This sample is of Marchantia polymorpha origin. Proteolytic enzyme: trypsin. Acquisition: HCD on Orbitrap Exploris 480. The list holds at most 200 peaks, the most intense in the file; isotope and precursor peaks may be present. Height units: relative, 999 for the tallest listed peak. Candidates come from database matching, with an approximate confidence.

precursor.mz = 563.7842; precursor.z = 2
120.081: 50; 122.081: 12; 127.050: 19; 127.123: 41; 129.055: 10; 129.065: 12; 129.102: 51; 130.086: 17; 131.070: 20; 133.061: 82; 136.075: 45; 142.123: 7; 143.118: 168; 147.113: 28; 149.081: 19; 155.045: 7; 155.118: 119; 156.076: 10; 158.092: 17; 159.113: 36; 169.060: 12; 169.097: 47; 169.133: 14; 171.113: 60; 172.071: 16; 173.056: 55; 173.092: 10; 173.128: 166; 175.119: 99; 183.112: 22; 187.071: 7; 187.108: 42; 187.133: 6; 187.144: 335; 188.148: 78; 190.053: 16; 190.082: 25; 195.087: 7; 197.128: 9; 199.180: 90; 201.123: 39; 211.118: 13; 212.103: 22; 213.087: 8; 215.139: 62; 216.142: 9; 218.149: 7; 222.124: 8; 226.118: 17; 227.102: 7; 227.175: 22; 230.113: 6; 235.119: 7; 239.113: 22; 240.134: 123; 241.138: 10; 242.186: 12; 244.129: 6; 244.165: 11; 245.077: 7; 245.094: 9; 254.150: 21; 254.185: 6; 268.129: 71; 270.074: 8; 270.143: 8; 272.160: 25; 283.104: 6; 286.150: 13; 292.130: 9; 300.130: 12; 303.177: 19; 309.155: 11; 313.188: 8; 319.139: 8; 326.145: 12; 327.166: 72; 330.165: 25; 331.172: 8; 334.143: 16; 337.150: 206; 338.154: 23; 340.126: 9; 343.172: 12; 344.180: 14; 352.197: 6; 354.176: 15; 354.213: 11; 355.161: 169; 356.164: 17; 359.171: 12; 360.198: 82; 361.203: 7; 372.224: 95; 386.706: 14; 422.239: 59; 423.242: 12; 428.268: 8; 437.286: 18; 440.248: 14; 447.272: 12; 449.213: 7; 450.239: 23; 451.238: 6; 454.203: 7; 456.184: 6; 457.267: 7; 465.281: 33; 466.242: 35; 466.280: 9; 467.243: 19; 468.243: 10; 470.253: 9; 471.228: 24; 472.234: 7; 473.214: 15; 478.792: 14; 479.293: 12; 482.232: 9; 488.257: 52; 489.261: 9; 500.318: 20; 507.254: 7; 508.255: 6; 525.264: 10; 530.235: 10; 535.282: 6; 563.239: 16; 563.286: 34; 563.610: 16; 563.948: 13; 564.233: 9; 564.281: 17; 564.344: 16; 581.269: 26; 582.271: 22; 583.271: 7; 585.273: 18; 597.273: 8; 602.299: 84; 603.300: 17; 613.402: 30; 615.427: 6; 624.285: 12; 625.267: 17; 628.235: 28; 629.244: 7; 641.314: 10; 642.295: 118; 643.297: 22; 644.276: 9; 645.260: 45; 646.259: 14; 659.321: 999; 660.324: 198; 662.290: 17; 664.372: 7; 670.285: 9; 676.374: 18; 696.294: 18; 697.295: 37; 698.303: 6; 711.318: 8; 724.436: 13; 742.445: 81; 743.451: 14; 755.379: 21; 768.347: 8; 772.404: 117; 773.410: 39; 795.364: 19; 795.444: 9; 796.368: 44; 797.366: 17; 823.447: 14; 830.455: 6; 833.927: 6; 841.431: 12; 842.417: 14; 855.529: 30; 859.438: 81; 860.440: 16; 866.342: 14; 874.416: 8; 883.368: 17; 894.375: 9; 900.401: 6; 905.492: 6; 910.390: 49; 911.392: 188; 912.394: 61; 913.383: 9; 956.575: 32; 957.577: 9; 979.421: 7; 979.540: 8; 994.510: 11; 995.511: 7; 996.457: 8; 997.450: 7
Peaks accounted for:
143.118,internal IG-CO
158.092,y1-NH3
159.113,internal VS-CO
169.060,b2
169.097,internal VS-H2O
171.113,internal IG
172.071,internal GN
173.128,internal SI-CO
175.119,y1
183.112,internal SI-H2O
187.108,internal VS
201.123,internal SI
226.118,internal GVS-H2O
240.134,a3
241.138,a3 isotope
244.129,internal GVS
268.129,b3
286.150,y2-NH3
300.130,internal GNQ
303.177,y2
327.166,a4
330.165,y6²⁺
337.150,b4-H2O
338.154,b4-H2O isotope
343.172,y3-NH3
355.161,b4
356.164,b4 isotope
360.198,y3
361.203,y3 isotope
386.706,y7²⁺
450.239,b5-H2O
451.238,b5-H2O isotope
471.228,y4-NH3
472.234,y4-NH3 isotope
488.257,y4
489.261,y4 isotope
507.254,b6-H2O
525.264,b6
585.273,y5-NH3
602.299,y5
603.300,y5 isotope
642.295,y6-NH3
643.297,y6-NH3 isotope
659.321,y6
660.324,y6 isotope
755.379,y7-NH3
772.404,y7
773.410,y7 isotope
841.431,y8-H2O
842.417,y8-NH3
859.438,y8
860.440,y8 isotope
Matches:
1) [Gln->pyro-Glu]-QGVSIGNQGQR, 0.99
PTMs: cyclisation to pyroglutamate on the N-terminus
Theoretical neutral mass: 1125.5527 Da
Precursor mass error: +1.0 ppm
Bond coverage: 9 of 10
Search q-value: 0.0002
Further peaks fit a co-eluting peptide: TIDVDDYQR, charge 2, m/z 562.76; its peaks: b2 215.139, y3 466.242, y4 581.269, y5 696.294, y6 795.364, y7 910.390